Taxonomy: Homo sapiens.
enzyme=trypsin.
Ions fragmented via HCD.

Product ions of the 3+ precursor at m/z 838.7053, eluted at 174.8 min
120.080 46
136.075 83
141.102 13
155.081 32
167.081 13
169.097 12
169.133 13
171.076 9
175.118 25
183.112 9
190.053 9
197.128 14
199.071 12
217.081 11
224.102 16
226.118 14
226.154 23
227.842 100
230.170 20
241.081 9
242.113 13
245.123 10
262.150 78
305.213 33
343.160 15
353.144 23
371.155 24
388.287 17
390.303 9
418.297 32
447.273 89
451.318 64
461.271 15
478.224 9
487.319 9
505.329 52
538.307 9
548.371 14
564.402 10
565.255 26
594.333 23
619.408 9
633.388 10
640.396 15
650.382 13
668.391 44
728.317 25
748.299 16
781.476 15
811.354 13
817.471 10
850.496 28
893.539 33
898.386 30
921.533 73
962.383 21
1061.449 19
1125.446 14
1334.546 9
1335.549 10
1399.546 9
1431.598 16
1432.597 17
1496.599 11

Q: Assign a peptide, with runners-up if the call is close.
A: (+304.21)-LSYLS(+79.97)APGSEYSM(+15.99)YSTDSR (0.99)

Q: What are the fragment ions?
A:
m/z 136.075: imm Y
m/z 175.118: y1
m/z 224.102: internal PGS-H2O
m/z 226.118: internal APG
m/z 242.113: internal PGS
m/z 245.123: y2-NH3
m/z 262.150: y2
m/z 305.213: tag ion
m/z 371.155: internal PGSE
m/z 390.303: a1
m/z 418.297: b1
m/z 478.224: y4
m/z 487.319: b2-H2O
m/z 505.329: b2
m/z 565.255: y5
m/z 640.396: a3
m/z 650.382: b3-H2O
m/z 668.391: b3
m/z 728.317: y6
m/z 748.299: y13^2
m/z 781.476: b4
m/z 811.354: y7-CH4SO
m/z 850.496: b5-H3PO4
m/z 898.386: y8-CH4SO
m/z 921.533: b6-H3PO4
m/z 962.383: y8
m/z 1061.449: y9-CH4SO
m/z 1125.446: y9
m/z 1334.546: y12-CH4SO
m/z 1335.549: y12-CH4SO isotope
m/z 1431.598: y13-CH4SO
m/z 1432.597: y13-CH4SO isotope

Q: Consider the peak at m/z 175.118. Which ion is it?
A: m/z 175.118 is assigned as y1, that is, the last residue (R), charge 1+.